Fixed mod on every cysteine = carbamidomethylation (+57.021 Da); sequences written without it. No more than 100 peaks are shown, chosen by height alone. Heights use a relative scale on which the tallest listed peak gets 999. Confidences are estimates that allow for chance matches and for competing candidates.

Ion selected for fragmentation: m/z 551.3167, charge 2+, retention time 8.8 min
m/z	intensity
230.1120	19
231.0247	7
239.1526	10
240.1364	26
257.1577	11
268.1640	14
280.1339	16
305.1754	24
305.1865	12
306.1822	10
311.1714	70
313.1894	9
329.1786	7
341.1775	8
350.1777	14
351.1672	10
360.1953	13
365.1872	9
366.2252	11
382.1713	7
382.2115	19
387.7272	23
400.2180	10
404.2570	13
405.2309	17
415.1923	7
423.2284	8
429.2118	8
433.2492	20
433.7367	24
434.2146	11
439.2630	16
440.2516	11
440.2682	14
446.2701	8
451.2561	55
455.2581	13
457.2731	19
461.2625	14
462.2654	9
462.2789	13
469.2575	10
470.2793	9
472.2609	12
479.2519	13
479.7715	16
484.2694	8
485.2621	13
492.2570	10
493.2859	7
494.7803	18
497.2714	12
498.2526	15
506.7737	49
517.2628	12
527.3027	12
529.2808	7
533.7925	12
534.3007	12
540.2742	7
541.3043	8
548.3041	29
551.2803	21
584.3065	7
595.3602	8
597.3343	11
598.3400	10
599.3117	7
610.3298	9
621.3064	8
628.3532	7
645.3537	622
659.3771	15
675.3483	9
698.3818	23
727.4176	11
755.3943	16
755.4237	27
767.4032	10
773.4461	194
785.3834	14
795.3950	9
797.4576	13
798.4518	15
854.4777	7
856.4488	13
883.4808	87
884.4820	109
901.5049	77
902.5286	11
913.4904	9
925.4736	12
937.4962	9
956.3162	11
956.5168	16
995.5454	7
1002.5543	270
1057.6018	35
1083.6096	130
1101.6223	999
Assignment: VTQKPSGVSAK - near certain
PTMs: none
Formula: C47H84N14O16
Calculated monoisotopic mass: 1100.6190 Da
Precursor mass error: -0.1 ppm
Taxon: Akkermansia muciniphila
Order taken from the database: A10-K11
Fragment matches: 1101.6223 = prec, 645.3537 = y7, 1002.5543 = y10, 773.4461 = y8, 884.4820 = b9, 883.4808 = y9-H2O, 901.5049 = y9, 311.1714 = b3-H2O, 451.2561 = y9²⁺, 548.3041 = y6, 433.7367 = b9-H2O²⁺, 698.3818 = b7, 457.2731 = b4, 230.1120 = internal TQ, 439.2630 = b4-H2O, 461.2625 = y5, 797.4576 = b8, 404.2570 = y4, 455.2581 = internal TQKP, 305.1865 = y3, 257.1577 = internal QK, 440.2516 = b4-NH3, 469.2575 = b10-H2O²⁺, 937.4962 = b10-H2O, 341.1775 = b7-NH3²⁺, 329.1786 = b3

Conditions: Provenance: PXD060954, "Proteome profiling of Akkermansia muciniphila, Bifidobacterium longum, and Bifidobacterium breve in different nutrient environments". The sample was sourced from Akkermansia muciniphila ATCC BAA-835. Experimental condition: strain: ATCC BAA-835; treatment: monoculture; medium: BHI base medium; material: cell pellet; time: 24 h. Digestion was done with trypsin. Source instrument: timsTOF Pro.